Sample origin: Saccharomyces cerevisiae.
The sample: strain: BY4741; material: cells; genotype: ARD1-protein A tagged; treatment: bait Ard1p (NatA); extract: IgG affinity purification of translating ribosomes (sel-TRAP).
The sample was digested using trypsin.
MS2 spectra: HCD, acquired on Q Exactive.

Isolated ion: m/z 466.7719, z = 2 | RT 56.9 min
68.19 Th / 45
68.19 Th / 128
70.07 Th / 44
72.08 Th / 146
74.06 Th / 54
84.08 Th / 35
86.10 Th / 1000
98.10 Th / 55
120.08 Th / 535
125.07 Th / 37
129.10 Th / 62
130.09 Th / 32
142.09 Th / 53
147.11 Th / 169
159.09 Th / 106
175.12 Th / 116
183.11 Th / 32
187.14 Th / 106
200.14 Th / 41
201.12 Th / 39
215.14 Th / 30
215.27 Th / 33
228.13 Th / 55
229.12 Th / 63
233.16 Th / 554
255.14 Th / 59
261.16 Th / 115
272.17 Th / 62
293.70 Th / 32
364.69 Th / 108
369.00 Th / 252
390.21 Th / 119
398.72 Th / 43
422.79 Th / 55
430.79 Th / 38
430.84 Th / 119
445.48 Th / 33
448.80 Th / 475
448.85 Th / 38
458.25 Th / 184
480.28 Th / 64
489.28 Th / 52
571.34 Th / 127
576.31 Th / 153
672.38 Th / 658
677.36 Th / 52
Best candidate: FITIWPR
Reliability: confident, 99%
Elemental formula: C47H69N11O9
Matched intensity: 59%
Bond coverage: 5 of 6
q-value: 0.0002
Peak assignments:
| m/z | ion |
|---|---|
| 70.07 | imm. P |
| 74.06 | imm. T |
| 86.10 | imm. L/I |
| 120.08 | imm. F |
| 159.09 | imm. W |
| 175.12 | y1 |
| 187.14 | int IT-CO |
| 215.14 | int IT |
| 233.16 | a2 |
| 255.14 | y2-NH3 |
| 261.16 | b2 |
| 272.17 | y2 |
| 458.25 | y3 |
| 571.34 | y4 |
| 672.38 | y5 |